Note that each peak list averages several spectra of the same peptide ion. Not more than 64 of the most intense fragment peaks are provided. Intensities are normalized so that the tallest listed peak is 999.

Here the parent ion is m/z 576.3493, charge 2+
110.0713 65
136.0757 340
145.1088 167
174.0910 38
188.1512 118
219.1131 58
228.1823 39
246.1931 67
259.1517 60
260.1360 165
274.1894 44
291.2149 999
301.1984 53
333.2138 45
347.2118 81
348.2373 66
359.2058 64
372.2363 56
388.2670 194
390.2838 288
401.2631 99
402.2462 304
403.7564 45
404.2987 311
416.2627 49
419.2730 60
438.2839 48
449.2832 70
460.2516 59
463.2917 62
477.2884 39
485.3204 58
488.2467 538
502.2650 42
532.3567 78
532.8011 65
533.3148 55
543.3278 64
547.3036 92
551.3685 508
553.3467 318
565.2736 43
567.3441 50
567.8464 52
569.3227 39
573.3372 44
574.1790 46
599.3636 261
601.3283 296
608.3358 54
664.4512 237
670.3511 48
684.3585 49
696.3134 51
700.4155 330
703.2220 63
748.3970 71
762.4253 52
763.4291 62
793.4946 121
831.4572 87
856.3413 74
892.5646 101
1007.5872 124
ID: [iTRAQ4plex]-DVEIFIK[iTRAQ4plex] (confident)
Modifications: an iTRAQ 4-plex tag on the N-terminus and an iTRAQ 4-plex tag on K7
Monoisotopic mass: 1150.6841 Da
Residues the ladder does not order: none
Fragment matches: 145.1088 intact tag | 260.1360 b1 | 274.1894 y1-NH3 | 291.2149 y1 | 359.2058 b2 | 404.2987 y2 | 460.2516 a3 | 488.2467 b3 | 551.3685 y3 | 567.3441 prec-H2O 2+ | 567.8464 prec-H2O 2+ 13C | 573.3372 a4 | 601.3283 b4 | 664.4512 y4 | 748.3970 b5 | 793.4946 y5 | 892.5646 y6

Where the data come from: Organism of origin: Plasmodium falciparum. Spectra were acquired by HCD fragmentation.